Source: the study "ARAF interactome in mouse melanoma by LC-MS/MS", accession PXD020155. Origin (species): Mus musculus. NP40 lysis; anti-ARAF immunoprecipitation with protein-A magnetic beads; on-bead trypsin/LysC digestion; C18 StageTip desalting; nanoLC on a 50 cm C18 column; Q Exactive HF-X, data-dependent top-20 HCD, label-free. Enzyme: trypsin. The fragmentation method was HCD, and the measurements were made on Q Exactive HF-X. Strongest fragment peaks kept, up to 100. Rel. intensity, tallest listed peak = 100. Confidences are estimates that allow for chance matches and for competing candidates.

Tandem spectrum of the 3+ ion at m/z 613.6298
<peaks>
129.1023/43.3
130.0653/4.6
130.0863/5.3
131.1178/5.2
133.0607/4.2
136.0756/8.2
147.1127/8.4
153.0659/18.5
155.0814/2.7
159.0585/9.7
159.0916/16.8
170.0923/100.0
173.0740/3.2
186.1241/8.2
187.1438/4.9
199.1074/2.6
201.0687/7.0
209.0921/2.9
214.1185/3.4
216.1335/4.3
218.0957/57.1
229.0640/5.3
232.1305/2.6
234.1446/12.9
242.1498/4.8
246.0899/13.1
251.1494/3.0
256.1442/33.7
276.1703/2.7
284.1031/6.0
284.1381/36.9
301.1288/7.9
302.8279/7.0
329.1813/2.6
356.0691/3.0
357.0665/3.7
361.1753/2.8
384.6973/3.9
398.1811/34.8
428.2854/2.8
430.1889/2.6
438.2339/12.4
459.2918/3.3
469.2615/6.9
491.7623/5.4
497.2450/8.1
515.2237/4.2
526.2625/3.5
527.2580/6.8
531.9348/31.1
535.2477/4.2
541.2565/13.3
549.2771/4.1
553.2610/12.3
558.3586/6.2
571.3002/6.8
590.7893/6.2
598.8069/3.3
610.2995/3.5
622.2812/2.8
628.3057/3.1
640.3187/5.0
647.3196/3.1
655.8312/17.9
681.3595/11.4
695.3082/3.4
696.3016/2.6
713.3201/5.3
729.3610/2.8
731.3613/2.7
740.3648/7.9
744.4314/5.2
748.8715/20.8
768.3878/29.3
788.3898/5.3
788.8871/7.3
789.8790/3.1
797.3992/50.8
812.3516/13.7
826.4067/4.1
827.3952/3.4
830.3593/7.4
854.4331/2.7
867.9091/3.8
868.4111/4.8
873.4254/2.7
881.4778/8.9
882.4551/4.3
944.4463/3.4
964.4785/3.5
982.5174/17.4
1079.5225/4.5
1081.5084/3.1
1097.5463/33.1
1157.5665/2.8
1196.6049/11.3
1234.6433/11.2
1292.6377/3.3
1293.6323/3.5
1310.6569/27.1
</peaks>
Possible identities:
1. NMPWNVDTLSKDGFSK - secure
Modifications: none | Molecular formula: C81H123N21O26S | Precursor error: +0.4 ppm | Species: Mus musculus | Stretches of unproven order: N1-M2, G13-F14
Interpreted peaks: 147.1127 is y1, 234.1446 is y2, 438.2339 is y4, 553.2610 is y5, 681.3595 is y6, 768.3878 is y7, 384.6973 is y7++, 881.4778 is y8, 982.5174 is y9, 491.7623 is y9++, 1097.5463 is y10, 549.2771 is y10++, 1196.6049 is y11, 598.8069 is y11++, 1310.6569 is y12, 655.8312 is y12++, 748.8715 is y13++, 797.3992 is y14++, 531.9348 is y14+++, 246.0899 is b2, 129.1023 is y1-H2O, 130.0863 is y1-NH3, 216.1335 is y2-H2O, 535.2477 is y5-H2O, 1292.6377 is y12-H2O, 1293.6323 is y12-NH3, 647.3196 is y12-NH3++, 740.3648 is y13-NH3++, 788.3898 is y14-H2O++, 788.8871 is y14-NH3++, 229.0640 is b2-NH3, 218.0957 is a2, 186.1241 is int NV-CO, 214.1185 is int NV, 256.1442 is int PW-CO, 284.1381 is int PW, 301.1288 is int WN, 398.1811 is int PWN, 515.2237 is int WNVD, 713.3201 is int PWNVDT, 159.0916 is Imm-W